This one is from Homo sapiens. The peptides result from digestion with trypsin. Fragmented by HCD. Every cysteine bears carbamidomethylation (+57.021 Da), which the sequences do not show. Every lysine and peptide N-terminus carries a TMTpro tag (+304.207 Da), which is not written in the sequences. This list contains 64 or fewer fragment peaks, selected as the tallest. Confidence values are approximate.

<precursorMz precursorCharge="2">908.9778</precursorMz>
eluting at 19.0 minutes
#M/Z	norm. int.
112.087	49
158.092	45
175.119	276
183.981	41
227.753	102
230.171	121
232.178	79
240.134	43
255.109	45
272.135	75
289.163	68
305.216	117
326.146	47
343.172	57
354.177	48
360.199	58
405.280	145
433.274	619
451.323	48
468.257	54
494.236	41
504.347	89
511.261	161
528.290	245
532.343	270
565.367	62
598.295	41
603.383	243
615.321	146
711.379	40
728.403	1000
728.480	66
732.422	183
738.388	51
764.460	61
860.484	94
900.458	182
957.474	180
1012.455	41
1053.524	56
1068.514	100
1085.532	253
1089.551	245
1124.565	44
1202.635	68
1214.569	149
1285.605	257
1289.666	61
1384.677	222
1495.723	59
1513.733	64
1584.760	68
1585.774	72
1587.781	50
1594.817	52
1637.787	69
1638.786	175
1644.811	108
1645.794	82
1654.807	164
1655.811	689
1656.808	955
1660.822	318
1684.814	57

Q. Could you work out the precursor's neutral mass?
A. 1815.941 Da, from (m/z − 1.00728) × 2.

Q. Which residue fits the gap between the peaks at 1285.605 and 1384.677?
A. The spacing comes out at 99.072. That corresponds to valine (V), residue mass 99.068.

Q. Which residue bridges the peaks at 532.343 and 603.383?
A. The peaks are 71.040 apart, matching alanine (A) with residue mass 71.037.

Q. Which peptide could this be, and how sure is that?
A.
- QVAEQGGDLSPAANR, 99%

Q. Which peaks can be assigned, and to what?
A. 112.087: immonium R-NH3; 158.092: y1-NH3+; 175.119: y1+; 240.134: PAA internal; 272.135: y2-NH3+; 289.163: y2+; 305.216: cleaved tag; 343.172: y3-NH3+; 354.177: PAAN internal; 360.199: y3+; 405.280: a1+; 433.274: b1+; 504.347: a2+; 511.261: y5-NH3+; 528.290: y5+; 532.343: b2+; 598.295: y6-NH3+; 603.383: b3+; 615.321: y6+; 711.379: y7-NH3+; 728.403: y7+; 732.422: b4+; 860.484: b5+; 900.458: y9+; 957.474: y10+; 1068.514: y11-NH3+; 1085.532: y11+; 1089.551: b8+; 1202.635: b9+; 1214.569: y12+; 1285.605: y13+; 1289.666: b10+; 1384.677: y14+

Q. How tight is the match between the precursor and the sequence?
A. Theory gives m/z 908.9773; the error is then +0.6 ppm.

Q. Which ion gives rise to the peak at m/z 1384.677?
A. The identity of the m/z 1384.677 peak is y14+: the last 14 residues (VAEQGGDLSPAANR), charge 1+.

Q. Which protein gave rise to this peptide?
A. Serine/threonine-protein kinase 10 (STK10, O94804), residues 429 to 443.